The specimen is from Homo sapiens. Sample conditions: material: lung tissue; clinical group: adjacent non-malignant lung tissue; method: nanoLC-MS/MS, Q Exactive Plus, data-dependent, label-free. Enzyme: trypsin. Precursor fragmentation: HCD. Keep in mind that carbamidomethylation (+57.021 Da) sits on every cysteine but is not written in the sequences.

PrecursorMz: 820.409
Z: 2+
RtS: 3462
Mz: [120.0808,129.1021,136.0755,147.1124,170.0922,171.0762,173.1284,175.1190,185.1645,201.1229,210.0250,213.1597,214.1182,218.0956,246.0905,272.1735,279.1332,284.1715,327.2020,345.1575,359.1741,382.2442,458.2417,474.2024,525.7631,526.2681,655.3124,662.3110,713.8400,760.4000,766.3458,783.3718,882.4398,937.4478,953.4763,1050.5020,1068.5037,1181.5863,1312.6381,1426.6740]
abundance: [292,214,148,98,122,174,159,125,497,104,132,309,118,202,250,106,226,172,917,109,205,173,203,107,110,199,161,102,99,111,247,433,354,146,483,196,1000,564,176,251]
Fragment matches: y1+ +K = 147.1124 | y2+ +H = 284.1715 | y4+ +NQ = 526.2681 | y5+ +E = 655.3124 | y6+ +Q = 783.3718 | y7+ +V = 882.4398 | y8+ +A = 953.4763 | y9+ +D = 1068.5037 | y10+ +L = 1181.5863 | y11+ +M = 1312.6381 | y12+ +N = 1426.6740 | y12++ = 713.8400 | b2+ +LV = 213.1597 | b3+ +N = 327.2020 | b4+ +M = 458.2417 | y1-H2O+ = 129.1021 | y6-NH3+ = 766.3458 | y9-H2O+ = 1050.5020 | a2+ = 185.1645 | internal VN = 214.1182 | internal NM-CO = 218.0956 | internal NM = 246.0905 | internal VNM = 345.1575 | internal NML = 359.1741 | internal NMLD = 474.2024
Peptide candidates:
- LVNMLDAVQENQHK selected as M+1	90%
PTMs: none; Elemental formula: C69H115N21O23S; Theoretical neutral mass: 1637.8195 Da; Residues whose order the peaks leave open: L1-V2, N11-Q12